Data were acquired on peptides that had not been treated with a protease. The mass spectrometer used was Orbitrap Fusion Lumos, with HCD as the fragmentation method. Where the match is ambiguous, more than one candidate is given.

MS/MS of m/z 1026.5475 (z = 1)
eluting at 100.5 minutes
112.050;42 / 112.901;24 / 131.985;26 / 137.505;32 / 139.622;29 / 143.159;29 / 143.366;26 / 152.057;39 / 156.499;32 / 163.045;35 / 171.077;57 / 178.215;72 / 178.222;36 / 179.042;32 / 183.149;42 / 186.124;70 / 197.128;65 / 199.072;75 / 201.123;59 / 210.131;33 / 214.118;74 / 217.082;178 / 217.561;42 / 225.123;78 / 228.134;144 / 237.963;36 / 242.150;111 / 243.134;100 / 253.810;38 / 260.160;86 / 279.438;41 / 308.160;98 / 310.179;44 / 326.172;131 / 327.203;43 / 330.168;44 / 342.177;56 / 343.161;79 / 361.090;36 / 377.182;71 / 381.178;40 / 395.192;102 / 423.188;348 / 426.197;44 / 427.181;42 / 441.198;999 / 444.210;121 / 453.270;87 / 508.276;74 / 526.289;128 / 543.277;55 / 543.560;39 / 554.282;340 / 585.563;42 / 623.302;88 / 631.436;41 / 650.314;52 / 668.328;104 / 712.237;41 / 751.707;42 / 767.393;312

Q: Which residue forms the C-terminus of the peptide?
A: Leucine or isoleucine, L/I.

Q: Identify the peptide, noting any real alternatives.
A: [Gln->pyro-Glu]-QLTDLNVQL
Conf.: 0.99

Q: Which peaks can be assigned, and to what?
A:
NV-CO internal	186.124
a2	197.128
TD-H2O internal	199.072
NV internal	214.118
TD internal	217.082
b2	225.123
LN internal	228.134
y2-H2O	242.150
y2	260.160
b3	326.172
LNV internal	327.203
LTD internal	330.168
NVQ internal	342.177
DLN internal	343.161
b4-H2O	423.188
b4	441.198
TDLN internal	444.210
a5	526.289
b5	554.282
b6-H2O	650.314
b6	668.328
b7	767.393

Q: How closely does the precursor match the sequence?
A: Computed m/z 1026.5466, giving +0.9 ppm error.

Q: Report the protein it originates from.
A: Golgin subfamily A member 4 (GOLGA4, Q13439), residues 1375 to 1383.

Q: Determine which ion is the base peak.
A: Peak at m/z 441.198, assigned b4: the first 4 residues (QLTD), charge 1+.

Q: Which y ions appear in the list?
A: y2.